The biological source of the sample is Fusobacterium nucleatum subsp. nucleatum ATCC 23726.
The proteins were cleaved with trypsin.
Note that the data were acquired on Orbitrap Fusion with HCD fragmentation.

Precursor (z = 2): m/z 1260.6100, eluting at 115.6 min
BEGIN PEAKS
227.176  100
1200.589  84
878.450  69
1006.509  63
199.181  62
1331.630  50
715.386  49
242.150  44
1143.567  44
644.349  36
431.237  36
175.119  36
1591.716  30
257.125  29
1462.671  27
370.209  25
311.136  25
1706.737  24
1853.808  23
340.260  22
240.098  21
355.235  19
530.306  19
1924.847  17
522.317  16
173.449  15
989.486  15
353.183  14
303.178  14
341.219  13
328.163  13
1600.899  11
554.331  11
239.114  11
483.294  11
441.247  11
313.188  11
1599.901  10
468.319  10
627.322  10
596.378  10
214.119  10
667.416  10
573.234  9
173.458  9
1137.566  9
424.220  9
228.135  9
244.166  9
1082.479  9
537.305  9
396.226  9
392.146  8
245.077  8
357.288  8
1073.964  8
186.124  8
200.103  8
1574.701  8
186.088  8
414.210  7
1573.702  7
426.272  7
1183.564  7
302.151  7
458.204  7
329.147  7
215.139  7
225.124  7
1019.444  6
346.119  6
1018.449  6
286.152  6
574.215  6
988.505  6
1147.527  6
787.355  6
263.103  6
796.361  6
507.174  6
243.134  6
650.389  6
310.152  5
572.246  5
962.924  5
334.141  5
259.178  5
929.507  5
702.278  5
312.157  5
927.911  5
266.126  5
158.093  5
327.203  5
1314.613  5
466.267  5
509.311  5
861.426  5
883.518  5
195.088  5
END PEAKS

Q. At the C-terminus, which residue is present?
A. Arginine (R).

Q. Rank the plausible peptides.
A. ILLQQAFDEMMGHQYANVQQR (99%)

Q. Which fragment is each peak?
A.
158.093  y1-NH3
175.119  y1
186.088  internal AN
186.124  internal NV-CO
195.088  internal GH
199.181  a2
200.103  internal QA
214.119  internal NV
227.176  b2
228.135  internal VQ
242.150  internal LQ
245.077  internal DE
257.125  internal QQ
263.103  internal FD
266.126  internal HQ
286.152  y2-NH3
303.178  y2
328.163  internal QQA
334.141  internal AFD
340.260  b3
355.235  internal LLQ
370.209  internal LQQ
392.146  internal FDE
414.210  y3-NH3
431.237  y3
441.247  internal LQQA
468.319  b4
483.294  internal LLQQ
530.306  y4
596.378  b5
627.322  y5-NH3
644.349  y5
650.389  b6-NH3
667.416  b6
715.386  y6
787.355  y13-H2O++
796.361  y13++
861.426  y7-NH3
878.450  y7
929.507  b8
962.924  y16++
989.486  y8-NH3
1006.509  y8
1018.449  y17-NH3++
1082.479  y18-NH3++
1143.567  y9
1147.527  y19++
1183.564  y10-NH3
1200.589  y10
1314.613  y11-NH3
1331.630  y11
1462.671  y12
1573.702  y13-H2O
1574.701  y13-NH3
1591.716  y13
1706.737  y14
1853.808  y15
1924.847  y16

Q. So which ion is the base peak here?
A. You are looking at b2 at m/z 227.176, which corresponds to the first 2 residues (IL), charge 1+.